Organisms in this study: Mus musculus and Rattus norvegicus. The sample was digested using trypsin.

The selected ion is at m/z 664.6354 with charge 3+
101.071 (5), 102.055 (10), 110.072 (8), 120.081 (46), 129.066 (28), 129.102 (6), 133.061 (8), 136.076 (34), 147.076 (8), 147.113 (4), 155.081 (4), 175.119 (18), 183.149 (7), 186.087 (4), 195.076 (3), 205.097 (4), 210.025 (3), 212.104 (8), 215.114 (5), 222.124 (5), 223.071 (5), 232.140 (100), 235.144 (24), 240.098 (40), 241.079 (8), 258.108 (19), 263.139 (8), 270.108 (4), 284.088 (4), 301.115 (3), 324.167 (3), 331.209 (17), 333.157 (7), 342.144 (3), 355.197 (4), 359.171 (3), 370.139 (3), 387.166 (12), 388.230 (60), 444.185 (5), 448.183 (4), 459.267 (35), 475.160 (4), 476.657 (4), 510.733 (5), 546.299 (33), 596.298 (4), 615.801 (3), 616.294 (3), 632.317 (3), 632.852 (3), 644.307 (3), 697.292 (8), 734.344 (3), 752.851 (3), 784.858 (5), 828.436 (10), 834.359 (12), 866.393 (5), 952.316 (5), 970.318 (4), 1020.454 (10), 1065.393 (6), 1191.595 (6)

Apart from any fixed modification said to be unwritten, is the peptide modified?
Yes, the peptide has trioxidation on C13.

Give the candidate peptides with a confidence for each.
EQFGQDGPISVHC(+47.98)SAGVGR [0.90]

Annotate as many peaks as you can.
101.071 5 imm Q
102.055 10 a1
110.072 8 imm H
120.081 46 imm F
129.066 28 internal-AG
129.102 6 n/a
133.061 8 n/a
136.076 34 n/a
147.076 8 n/a
147.113 4 n/a
155.081 4 internal-GP
175.119 18 y1
183.149 7 n/a
186.087 4 internal-GQ
195.076 3 n/a
205.097 4 internal-FG
210.025 3 n/a
212.104 8 n/a
215.114 5 y2-NH3
222.124 5 n/a
223.071 5 n/a
232.140 100 y2
235.144 24 n/a
240.098 40 b2-H2O
241.079 8 b2-NH3
258.108 19 b2
263.139 8 n/a
270.108 4 internal-DGP
284.088 4 n/a
301.115 3 internal-GQD
324.167 3 internal-SVH
331.209 17 y3
333.157 7 internal-QFG
342.144 3 n/a
355.197 4 internal-GPIS
359.171 3 n/a
370.139 3 n/a
387.166 12 b3-H2O
388.230 60 y4
444.185 5 b4-H2O
448.183 4 internal-FGQD
459.267 35 y5
475.160 4 internal-SVHC(+47.98)
476.657 4 n/a
510.733 5 y10++
546.299 33 y6
596.298 4 n/a
615.801 3 y12++
616.294 3 n/a
632.317 3 n/a
632.852 3 n/a
644.307 3 y13++
697.292 8 y7
734.344 3 n/a
752.851 3 n/a
784.858 5 n/a
828.436 10 n/a
834.359 12 y8
866.393 5 n/a
952.316 5 n/a
970.318 4 n/a
1020.454 10 y10
1065.393 6 n/a
1191.595 6 n/a

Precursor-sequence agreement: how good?
The expected m/z is 664.6340, making the error +2.0 ppm.